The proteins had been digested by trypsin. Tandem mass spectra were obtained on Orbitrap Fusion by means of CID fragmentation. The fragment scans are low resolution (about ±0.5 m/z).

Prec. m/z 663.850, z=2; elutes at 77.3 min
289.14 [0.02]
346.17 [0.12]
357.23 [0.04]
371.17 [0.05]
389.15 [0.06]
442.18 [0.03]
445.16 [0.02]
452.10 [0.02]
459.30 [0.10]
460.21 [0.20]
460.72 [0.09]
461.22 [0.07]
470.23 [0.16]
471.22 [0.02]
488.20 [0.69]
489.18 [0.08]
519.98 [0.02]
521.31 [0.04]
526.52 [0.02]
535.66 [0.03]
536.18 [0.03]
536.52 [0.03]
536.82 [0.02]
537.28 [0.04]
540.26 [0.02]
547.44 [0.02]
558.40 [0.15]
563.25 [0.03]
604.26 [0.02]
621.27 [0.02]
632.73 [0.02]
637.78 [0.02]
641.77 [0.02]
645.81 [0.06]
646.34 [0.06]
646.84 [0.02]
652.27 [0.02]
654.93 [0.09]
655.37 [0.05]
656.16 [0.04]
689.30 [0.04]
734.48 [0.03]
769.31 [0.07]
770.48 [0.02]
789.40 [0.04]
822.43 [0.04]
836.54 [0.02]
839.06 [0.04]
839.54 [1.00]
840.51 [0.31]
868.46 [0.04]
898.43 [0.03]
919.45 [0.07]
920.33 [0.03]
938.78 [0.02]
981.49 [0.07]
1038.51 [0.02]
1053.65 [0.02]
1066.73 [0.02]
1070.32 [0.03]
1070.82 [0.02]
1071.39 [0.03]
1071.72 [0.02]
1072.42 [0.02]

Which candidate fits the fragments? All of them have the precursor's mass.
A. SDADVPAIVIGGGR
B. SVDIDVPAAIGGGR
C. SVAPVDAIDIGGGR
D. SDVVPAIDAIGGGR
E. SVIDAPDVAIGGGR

Choice A, SDADVPAIVIGGGR. b and y ions that find a matching peak: 16 for A, 6 for B, 7 for C, 8 for D and 6 for E.

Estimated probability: 99%
Annotated peaks:
y3: 289.14
y4: 346.17
y5: 459.30
y6: 558.40
y9: 839.54
y11: 1053.65
b4: 389.15
b5: 488.20
b8: 769.31
b9: 868.46
b10: 981.49
b11: 1038.51
b4-H2O: 371.17
b5-H2O: 470.23
a5: 460.21
precursor-H2O 2+: 654.93
b5 M+1: 489.18
b8 M+1: 770.48
y9 M+1: 840.51